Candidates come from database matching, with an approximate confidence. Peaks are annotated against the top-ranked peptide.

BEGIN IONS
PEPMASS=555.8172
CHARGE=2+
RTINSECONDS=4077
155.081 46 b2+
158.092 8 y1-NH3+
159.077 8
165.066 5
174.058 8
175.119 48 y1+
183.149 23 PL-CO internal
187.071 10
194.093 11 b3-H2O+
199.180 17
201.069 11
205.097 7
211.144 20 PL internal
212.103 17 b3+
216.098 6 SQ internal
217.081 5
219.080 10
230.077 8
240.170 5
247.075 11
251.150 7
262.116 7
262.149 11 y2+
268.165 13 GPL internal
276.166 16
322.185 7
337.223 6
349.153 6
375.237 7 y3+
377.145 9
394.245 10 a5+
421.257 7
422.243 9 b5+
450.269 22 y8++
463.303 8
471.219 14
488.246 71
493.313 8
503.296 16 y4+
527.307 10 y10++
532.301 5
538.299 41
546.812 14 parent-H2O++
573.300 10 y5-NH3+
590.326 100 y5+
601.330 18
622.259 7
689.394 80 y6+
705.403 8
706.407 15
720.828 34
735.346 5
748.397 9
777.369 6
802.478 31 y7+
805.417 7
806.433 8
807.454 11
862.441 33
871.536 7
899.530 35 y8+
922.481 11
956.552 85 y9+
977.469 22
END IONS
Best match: GPGPLVSQLSR (confidence 0.99)
Modified residues: none
Elemental formula: C48H83N15O15
Calculated mass: 1109.6193 Da
Error: +0.5 ppm
Intensity explained: 55%
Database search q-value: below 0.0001
Source protein: Universal stress family protein (SPO0386, Q5LXH7)
Protein positions: 121-131
Precursor neutral mass: 1109.620 Da
Order not fixed by the main ion series: none

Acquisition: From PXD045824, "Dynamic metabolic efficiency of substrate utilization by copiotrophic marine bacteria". Species listed for the study: Alteromonas macleodii and Ruegeria pomeroyi DSS-3. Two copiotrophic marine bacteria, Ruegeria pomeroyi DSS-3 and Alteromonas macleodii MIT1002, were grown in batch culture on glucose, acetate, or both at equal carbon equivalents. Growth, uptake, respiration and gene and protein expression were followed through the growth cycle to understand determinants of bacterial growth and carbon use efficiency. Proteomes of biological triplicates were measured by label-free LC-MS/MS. Sample conditions: strain: DSS-3; material: cells; medium: glucose + acetate. Digest: trypsin. What were the spectra measured on? Orbitrap Fusion.